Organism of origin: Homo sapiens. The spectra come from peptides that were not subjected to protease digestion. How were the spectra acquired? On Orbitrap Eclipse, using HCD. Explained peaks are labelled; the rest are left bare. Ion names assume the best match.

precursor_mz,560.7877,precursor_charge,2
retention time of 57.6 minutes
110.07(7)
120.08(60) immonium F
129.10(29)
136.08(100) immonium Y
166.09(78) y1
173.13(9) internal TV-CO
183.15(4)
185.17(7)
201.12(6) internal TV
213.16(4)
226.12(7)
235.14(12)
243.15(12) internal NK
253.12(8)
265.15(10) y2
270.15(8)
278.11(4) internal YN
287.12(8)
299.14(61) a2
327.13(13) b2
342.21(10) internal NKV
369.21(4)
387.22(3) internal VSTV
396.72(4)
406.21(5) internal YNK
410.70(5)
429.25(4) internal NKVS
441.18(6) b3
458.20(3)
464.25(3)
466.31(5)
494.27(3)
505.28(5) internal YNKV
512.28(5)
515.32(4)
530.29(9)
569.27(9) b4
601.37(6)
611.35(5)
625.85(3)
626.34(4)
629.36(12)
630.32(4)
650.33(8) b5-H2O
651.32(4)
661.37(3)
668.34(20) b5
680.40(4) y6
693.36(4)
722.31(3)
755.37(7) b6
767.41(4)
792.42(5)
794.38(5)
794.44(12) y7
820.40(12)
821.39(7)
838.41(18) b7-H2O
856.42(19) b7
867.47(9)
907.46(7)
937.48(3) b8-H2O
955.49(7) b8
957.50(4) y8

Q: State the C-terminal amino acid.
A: F (phenylalanine).

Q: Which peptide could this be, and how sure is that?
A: YYNKVSTVF (prob. 99%)

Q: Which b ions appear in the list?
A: b2, b3, b4, b5, b6, b7 and b8.

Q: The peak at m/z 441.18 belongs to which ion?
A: The peak at m/z 441.18 is b3: the first 3 residues (YYN), charge 1+.

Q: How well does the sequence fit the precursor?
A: Theory gives m/z 560.7873; the error is then +0.7 ppm.